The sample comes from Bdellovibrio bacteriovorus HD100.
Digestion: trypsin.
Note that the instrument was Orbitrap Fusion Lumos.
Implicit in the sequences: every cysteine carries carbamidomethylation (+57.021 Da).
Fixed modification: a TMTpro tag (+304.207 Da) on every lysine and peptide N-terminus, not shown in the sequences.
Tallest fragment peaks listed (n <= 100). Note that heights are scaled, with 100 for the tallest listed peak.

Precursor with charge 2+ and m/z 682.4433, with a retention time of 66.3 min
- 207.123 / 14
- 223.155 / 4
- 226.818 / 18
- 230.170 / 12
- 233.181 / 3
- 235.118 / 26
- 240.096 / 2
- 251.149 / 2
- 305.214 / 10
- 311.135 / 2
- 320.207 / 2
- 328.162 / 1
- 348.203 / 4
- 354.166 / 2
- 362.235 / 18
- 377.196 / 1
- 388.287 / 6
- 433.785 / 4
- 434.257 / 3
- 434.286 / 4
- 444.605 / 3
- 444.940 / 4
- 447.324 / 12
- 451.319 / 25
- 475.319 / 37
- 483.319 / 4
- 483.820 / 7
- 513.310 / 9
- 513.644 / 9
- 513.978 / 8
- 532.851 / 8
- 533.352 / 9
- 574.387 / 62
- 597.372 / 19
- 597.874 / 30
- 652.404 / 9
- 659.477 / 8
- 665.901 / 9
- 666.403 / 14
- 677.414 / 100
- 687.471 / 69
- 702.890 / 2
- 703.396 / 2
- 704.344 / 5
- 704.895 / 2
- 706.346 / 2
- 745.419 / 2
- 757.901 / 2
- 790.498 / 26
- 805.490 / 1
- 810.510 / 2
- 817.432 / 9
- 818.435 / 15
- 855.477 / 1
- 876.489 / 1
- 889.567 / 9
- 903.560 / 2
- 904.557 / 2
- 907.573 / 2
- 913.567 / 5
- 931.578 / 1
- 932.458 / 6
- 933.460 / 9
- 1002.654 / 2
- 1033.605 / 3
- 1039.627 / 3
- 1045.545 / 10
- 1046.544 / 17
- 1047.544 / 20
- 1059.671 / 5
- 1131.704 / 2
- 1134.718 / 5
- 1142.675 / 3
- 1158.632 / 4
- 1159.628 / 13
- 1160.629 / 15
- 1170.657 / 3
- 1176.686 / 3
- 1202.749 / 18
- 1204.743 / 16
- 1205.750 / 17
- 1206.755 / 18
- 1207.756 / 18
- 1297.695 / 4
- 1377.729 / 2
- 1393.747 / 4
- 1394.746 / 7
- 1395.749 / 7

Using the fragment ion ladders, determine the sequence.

The precursor has m/z 682.4433 and charge 2+, which gives a neutral mass of 1362.872 Da.

y ions: C-terminus first, starting mass water plus a proton (19.018):
y1 451.319: +432.301 = K(+304.21)
y3 677.414: +226.095 = possibly E + P (order not shown)
y4 790.498: +113.084 = L/I
y5 889.567: +99.069 = V
y6 1002.654: +113.087 = L/I
The whole peptide (MH+) lies 361.23 above the last y ion, matching G with the terminal +304.21

b series, read from the N-terminus, beginning at a proton (1.007):
b1 362.235: +361.228 = G with the terminal +304.21
b2 475.319: +113.084 = L/I
b3 574.387: +99.068 = V
b4 687.471: +113.084 = L/I
b6 913.567: +226.096 = possibly E + P (order not shown)
From the end of the b ladder to the whole peptide (MH+, less water): 432.30 = K(+304.21)

The steps fix GLVL[gap 226.096]K, where a mass stands for residues that they leave open. L stands for leucine or isoleucine, which have the same mass.

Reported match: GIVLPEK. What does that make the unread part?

Gap 226.096 -> PE (226.095)
Its calculated mass is 1362.873 Da, and the precursor gives 1362.872.

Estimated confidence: strong
Marked peaks:
- y3, 677.41
- b4, 687.47
- b3, 574.39
- b2, 475.32
- y4, 790.50
- y1, 451.32
- b1, 362.24
- a2, 447.32
- tag ion, 305.21
- y5, 889.57
- a4, 659.48
- b6, 913.57
- y6, 1002.65